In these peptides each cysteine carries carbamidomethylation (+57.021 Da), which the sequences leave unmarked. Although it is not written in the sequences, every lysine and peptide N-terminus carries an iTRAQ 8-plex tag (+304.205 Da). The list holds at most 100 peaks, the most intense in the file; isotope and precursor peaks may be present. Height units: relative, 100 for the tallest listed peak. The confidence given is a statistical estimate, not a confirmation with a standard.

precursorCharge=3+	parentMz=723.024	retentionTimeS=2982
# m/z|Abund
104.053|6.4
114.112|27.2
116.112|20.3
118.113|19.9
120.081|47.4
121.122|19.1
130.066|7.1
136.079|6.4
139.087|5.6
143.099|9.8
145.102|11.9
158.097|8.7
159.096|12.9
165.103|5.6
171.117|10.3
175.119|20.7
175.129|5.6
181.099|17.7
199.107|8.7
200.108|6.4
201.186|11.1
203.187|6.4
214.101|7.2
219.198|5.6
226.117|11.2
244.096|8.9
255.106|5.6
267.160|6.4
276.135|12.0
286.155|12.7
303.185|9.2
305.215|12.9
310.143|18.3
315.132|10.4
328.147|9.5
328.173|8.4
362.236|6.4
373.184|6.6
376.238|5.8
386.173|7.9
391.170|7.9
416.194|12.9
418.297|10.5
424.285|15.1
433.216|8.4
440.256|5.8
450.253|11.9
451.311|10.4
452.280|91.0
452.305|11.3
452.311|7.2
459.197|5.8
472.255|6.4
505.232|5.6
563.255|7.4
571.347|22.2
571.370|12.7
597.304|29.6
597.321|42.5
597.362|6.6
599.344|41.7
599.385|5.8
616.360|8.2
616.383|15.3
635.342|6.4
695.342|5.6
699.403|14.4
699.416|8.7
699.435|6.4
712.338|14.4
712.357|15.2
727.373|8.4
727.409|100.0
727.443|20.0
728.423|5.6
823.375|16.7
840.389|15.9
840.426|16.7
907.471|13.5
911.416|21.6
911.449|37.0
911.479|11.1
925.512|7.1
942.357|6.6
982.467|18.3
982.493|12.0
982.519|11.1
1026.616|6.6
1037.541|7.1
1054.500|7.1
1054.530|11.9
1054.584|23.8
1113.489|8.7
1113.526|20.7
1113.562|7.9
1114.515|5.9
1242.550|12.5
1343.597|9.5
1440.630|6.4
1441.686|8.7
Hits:
#1 FFQPTEMAAQDFFQR | confident, 99%
Formula: C93[13C]7H143N24[15N]O27S; Monoisotopic mass: 2166.0511 Da; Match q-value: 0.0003; From protein: AP-2 complex subunit alpha (AP2A1, A0ABI7ZEH1); Location: 865-879; Taxon: Felis catus; Measured neutral mass: 2166.050 Da
Fragment matches: 175.119 [y1], 450.253 [y3], 597.321 [y4], 712.338 [y5], 840.389 [y6], 911.449 [y7], 982.467 [y8], 1113.526 [y9], 1242.550 [y10], 1343.597 [y11], 1440.630 [y12], 452.280 [b1], 599.344 [b2], 727.409 [b3], 925.512 [b5], 1054.530 [b6], 286.155 [y2-NH3], 433.216 [y3-NH3], 823.375 [y6-NH3], 1037.541 [b6-NH3], 424.285 [a1], 571.347 [a2], 699.416 [a3], 199.107 [internal-PT], 226.117 [internal-QP], 276.135 [internal-FQ], 315.132 [internal-AQD], 328.147 [internal-PTE], 373.184 [internal-FQP], 104.053 [imm M], 114.112 [reporter ion], 116.112 [reporter ion], 118.113 [reporter ion], 121.122 [reporter ion]

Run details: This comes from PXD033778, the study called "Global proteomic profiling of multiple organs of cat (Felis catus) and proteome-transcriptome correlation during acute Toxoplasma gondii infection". Organism of origin: Felis catus. Conditions of this sample: time: 7 days post-infection. The sample was digested using trypsin. The peptides were measured on TripleTOF 5600.